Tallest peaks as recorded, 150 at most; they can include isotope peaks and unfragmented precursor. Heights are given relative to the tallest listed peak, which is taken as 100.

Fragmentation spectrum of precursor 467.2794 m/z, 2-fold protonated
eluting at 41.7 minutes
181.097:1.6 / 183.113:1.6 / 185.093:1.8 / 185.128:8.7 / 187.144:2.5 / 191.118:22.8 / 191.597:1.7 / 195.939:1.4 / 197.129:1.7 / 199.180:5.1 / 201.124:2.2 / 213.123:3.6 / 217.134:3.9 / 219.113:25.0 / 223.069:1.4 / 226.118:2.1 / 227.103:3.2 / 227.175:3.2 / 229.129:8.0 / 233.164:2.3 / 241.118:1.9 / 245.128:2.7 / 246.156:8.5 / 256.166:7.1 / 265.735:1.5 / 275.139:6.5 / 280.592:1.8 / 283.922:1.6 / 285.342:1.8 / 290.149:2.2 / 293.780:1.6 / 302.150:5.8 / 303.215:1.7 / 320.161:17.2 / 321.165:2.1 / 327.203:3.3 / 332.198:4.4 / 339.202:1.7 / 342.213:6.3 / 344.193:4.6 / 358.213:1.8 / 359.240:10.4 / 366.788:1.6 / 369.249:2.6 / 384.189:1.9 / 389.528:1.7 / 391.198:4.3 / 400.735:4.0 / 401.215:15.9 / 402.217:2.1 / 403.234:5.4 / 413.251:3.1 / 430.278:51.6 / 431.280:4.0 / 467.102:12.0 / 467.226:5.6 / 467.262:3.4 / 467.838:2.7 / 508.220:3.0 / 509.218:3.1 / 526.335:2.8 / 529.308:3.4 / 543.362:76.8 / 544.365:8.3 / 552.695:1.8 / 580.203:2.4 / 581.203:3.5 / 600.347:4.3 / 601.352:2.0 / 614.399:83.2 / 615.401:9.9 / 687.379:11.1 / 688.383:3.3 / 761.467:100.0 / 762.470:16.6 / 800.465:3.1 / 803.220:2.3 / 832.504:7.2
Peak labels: y2 at 246.156 | y3 at 359.240 | y4 at 430.278 | y5 at 543.362 | y6 at 614.399 | y7 at 761.467 | y8 at 832.504 | b3 at 320.161 | b4 at 391.198 | y2-NH3 at 229.129 | y3-NH3 at 342.213 | y4-NH3 at 413.251 | y5-NH3 at 526.335 | b3-H2O at 302.150 | AL internal at 185.128 | AF-CO internal at 191.118 | AF internal at 219.113 | ALA internal at 256.166 | AFA internal at 290.149 | FAL internal at 332.198 | ALAL internal at 369.249 | AFAL internal at 403.234 | b3 isotope at 321.165 | y4 isotope at 431.280 | y5 isotope at 544.365 | y6 isotope at 615.401 | y7 isotope at 762.470
Plausible peptides:
#1 TAFALALAR (confident, 99%)
Error: -0.1 ppm
Share of listed intensity explained: 75%
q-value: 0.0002
Neutral mass: 932.544 Da
Stretches of unproven order: A8-R9

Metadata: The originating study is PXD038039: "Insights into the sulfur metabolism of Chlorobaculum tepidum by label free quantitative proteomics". This sample is of Chlorobaculum tepidum TLS origin. The sample: material: extracellular sulfur globules; time: 40 hours post incubation. The sample was digested using trypsin. Fragmentation by HCD.